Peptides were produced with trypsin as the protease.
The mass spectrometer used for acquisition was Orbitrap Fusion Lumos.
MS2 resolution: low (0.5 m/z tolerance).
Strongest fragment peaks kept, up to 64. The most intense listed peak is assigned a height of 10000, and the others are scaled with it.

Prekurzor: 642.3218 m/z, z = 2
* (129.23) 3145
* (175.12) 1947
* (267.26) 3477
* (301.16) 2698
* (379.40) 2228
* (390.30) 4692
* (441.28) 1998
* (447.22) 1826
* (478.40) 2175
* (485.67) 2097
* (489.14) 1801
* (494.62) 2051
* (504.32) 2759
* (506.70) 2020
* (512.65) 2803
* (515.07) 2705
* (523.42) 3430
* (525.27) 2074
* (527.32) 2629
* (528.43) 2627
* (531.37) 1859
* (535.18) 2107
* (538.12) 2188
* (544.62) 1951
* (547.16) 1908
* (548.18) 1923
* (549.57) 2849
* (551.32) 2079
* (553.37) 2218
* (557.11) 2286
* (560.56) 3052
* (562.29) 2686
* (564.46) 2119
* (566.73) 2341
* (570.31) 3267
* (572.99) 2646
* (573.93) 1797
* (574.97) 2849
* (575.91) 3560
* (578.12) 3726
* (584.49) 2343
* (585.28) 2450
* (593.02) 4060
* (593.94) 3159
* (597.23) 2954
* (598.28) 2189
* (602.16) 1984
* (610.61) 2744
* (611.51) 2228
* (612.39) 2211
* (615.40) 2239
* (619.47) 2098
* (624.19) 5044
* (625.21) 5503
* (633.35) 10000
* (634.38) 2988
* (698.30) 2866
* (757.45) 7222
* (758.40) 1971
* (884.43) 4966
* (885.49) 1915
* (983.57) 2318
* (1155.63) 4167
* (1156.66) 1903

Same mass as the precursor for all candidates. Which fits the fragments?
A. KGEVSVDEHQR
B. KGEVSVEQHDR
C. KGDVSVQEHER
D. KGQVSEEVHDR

Final answer: C, KGDVSVQEHER. Matches among the b and y ions: 6 for A, 6 for B, 10 for C and 7 for D.

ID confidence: 99%
Fragment annotation: y1 175.12; y3 441.28; y4 570.31; y5 698.30; y7 884.43; y8 983.57; y10 1155.63; y10²⁺ 578.12; b3 301.16; precursor-H2O²⁺ 633.35; y7 13C 885.49; y10 13C 1156.66